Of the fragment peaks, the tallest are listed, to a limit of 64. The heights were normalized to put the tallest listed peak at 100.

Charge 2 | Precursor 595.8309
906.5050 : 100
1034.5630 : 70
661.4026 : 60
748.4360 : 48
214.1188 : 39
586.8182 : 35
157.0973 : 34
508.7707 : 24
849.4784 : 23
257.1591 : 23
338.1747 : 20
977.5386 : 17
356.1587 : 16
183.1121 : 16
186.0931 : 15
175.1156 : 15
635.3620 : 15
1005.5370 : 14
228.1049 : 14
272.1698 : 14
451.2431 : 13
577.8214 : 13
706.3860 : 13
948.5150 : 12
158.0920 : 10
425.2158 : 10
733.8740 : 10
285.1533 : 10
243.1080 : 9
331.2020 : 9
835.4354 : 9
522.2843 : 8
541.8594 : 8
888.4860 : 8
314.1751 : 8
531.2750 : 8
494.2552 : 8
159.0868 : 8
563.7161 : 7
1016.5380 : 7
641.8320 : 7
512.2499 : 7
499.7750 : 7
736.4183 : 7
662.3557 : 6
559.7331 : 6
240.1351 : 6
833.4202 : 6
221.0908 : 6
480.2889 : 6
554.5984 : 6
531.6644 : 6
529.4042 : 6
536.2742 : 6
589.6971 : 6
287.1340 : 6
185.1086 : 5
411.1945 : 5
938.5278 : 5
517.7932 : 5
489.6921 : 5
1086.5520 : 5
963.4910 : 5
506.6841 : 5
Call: GVGAGTSPLLYR 99%
Theoretical neutral mass: 1189.6455 Da
Mass error: +1.4 ppm
Share of listed intensity explained: 55%
Bond coverage: 7 of 11
Annotation: 157.0973 = b2; 158.0920 = y1-NH3; 175.1156 = y1; 214.1188 = b3; 257.1591 = a4; 285.1533 = b4; 287.1340 = internal-GAGT; 425.2158 = b6-H2O; 512.2499 = b7-H2O; 586.8182 = parent-H2O++; 661.4026 = y5; 748.4360 = y6; 849.4784 = y7; 888.4860 = y8-H2O; 906.5050 = y8; 977.5386 = y9; 1016.5380 = b11; 1034.5630 = y10

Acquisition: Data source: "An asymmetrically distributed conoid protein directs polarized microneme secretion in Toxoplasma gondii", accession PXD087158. Taxon: Toxoplasma gondii ME49. Recorded for this sample: extract: streptavidin enrichment of biotinylated proteins, in-gel tryptic digest. Digestion: trypsin.